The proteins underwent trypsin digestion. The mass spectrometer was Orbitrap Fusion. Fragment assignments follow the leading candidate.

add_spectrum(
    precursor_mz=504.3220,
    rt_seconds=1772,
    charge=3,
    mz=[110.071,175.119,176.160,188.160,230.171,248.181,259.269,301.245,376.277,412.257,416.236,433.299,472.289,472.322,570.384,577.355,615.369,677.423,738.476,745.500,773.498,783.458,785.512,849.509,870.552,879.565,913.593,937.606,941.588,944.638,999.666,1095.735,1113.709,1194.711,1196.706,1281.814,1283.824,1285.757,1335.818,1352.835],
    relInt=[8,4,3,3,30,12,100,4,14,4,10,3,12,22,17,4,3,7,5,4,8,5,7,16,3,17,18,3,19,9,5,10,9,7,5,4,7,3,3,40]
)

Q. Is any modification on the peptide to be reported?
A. Yes. Modification(s): a TMT 6/10/11-plex tag on the N-terminus, a TMT 6/10/11-plex tag on K3 and a TMT 6/10/11-plex tag on K8.

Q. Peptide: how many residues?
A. Its length is 8 residues.

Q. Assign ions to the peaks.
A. 376.277 y1 +K[+229.1629] | 570.384 y3 +PP | 738.476 y5 +PA | 1095.735 y6 +K[+229.1629] | 416.236 b2 +[+229.1629]-AD | 773.498 b3 +K[+229.1629] | 870.552 b4 +P | 941.588 b5 +A | 745.500 a3 | 913.593 a5 | 230.171 cleaved tag

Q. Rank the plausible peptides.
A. [+229.1629]-ADK[+229.1629]PAPPK[+229.1629], probability 99%

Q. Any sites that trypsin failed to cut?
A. None present.

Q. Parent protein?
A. Spore coat protein O (cotO, O31622), residues 40 to 47.

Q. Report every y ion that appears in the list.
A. y1, y3, y5 and y6.